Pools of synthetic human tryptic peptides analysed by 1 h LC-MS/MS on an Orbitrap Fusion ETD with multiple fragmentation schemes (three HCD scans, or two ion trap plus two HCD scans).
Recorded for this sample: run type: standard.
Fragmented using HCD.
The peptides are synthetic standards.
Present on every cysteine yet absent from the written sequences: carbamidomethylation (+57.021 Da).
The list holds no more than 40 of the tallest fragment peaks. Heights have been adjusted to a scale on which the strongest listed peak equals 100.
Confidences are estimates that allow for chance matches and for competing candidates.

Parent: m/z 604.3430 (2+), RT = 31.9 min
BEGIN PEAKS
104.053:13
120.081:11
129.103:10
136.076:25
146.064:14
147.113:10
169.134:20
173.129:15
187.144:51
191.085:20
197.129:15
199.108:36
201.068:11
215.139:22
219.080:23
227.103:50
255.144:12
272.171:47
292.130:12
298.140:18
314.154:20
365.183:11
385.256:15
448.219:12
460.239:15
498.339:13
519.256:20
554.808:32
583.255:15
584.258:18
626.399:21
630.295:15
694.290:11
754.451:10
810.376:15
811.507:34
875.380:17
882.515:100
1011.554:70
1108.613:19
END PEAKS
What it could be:
#1 VPEAGQQLLPR (confident)
Chemical formula: C53H90N16O16
Theoretical neutral mass: 1206.6721 Da
Share of listed intensity explained: 52%
Stretches of unproven order: A4-G5, P10-R11
Annotation: 882.515 (y8); 1011.554 (y9); 227.103 (int(PE)); 272.171 (y2); 199.108 (int(PE-CO)); 554.808 (y10^2+); 626.399 (y5); 169.134 (a2); 1108.613 (y10); 298.140 (int(PEA)); 385.256 (y3); 197.129 (b2); 498.339 (y4); 255.144 (y2-NH3); 754.451 (y6)